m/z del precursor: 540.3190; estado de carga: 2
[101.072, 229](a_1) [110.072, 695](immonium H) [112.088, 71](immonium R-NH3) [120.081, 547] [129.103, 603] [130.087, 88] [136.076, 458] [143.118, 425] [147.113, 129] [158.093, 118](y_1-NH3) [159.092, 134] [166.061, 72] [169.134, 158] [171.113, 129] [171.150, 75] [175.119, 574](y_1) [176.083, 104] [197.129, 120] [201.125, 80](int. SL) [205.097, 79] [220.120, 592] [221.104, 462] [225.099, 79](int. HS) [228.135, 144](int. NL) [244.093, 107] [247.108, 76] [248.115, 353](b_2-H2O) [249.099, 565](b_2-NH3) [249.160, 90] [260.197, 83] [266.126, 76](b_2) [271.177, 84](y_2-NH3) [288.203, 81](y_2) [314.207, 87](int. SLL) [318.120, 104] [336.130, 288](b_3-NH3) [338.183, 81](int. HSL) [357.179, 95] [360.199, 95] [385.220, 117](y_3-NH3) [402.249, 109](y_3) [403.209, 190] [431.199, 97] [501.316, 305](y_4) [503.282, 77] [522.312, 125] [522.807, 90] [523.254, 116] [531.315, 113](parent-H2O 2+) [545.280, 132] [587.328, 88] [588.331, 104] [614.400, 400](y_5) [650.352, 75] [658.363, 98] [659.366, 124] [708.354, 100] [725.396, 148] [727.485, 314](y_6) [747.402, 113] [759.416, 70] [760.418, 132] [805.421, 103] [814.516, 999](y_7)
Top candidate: QHSLLVNLR
ID confidence: 99%
Calculated monoisotopic mass: 1078.6247 Da | Cleavages seen: 7 of 8 | Source protein: Small ribosomal subunit protein bS1m (mrp51, A7UWX2) | Observed mass: 1078.623 Da | Order taken from the database: Q1-H2

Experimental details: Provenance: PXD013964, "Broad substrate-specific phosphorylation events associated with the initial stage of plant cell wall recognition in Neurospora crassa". Sample from Neurospora crassa. Mycelia lysed, reduced, alkylated, trypsin digested, C18 desalted; 200 µg peptides enriched for phosphopeptides by Fe3+-NTA IMAC; label-free LC-MS/MS on Q Exactive (HF) for global and phospho-proteome. Experimental condition: strain: FGSC 2489; genotype: wild type; medium: Vogel's salts, pre-grown on 2% sucrose; treatment: D-xylose; dose: 2 mM; time: 2 minute. Proteolytic enzyme: trypsin.